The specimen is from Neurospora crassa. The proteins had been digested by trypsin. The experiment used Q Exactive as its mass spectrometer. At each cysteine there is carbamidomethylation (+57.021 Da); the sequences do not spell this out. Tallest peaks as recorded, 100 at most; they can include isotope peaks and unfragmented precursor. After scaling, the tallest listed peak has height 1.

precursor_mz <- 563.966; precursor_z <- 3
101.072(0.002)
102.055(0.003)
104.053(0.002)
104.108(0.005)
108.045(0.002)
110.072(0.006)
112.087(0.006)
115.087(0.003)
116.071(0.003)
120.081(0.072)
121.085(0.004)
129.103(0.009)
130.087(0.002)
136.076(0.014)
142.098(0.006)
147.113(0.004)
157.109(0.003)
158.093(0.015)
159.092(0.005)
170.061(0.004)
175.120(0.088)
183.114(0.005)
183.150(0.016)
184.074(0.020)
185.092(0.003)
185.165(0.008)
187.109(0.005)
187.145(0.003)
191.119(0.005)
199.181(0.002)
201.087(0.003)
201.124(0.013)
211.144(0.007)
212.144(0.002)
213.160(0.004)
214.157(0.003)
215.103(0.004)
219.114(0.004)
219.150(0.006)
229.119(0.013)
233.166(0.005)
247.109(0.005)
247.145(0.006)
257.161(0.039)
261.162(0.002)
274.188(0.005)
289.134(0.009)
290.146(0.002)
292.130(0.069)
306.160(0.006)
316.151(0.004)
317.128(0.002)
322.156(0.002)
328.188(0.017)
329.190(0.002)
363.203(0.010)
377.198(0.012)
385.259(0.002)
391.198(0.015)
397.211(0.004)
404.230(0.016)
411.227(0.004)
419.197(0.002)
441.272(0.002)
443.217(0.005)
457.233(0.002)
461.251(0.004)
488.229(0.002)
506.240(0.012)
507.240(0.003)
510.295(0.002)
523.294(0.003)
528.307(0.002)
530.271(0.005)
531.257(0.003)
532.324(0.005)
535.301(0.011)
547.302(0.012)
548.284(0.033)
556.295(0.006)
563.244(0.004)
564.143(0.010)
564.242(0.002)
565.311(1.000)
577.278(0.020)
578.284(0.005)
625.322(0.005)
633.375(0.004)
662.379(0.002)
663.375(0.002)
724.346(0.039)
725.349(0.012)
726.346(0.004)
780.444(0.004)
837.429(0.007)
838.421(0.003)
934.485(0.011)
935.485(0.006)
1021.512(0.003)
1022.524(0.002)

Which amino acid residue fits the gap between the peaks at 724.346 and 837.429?
Difference 113.083, in line with leucine or isoleucine (L/I) (residue mass 113.084).

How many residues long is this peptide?
Residues: 15.

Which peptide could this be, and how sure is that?
1. LDVLDISPIFAEAMR (secure)

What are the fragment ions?
Imm-E at 102.055 | Imm-M at 104.053 | Imm-R-NH3 at 112.087 | Imm-F at 120.081 | Imm-F isotope at 121.085 | y1-H2O at 157.109 | y1-NH3 at 158.093 | y1 at 175.120 | PI-CO internal at 183.150 | SP internal at 185.092 | VL-CO internal at 185.165 | DV-CO internal at 187.109 | FA-CO internal at 191.119 | AE internal at 201.087 | a2 at 201.124 | PI internal at 211.144 | VL internal at 213.160 | DV internal at 215.103 | FA internal at 219.114 | b2 at 229.119 | IF-CO internal at 233.166 | IF internal at 261.162 | y2-NH3 at 289.134 | y2 at 306.160 | DIS internal at 316.151 | b3 at 328.188 | b3 isotope at 329.190 | y3 at 377.198 | FAEA internal at 419.197 | b4 at 441.272 | DVLD internal at 443.217 | y4-H2O at 488.229 | y4 at 506.240 | y4 isotope at 507.240 | a5 at 528.307 | b5 at 556.295 | y5 at 577.278 | y5 isotope at 578.284 | y11++ at 625.322 | y6 at 724.346 | y6 isotope at 725.349 | y6 2nd isotope at 726.346 | y7 at 837.429 | y8 at 934.485 | y8 isotope at 935.485 | y9 at 1021.512 | y9 isotope at 1022.524

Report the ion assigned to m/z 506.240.
That peak, m/z 506.240, is y4: the last 4 residues (EAMR), charge 1+.

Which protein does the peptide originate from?
ribose-phosphate diphosphokinase (NCU01786, Q1K4Q8), residues 383 to 397.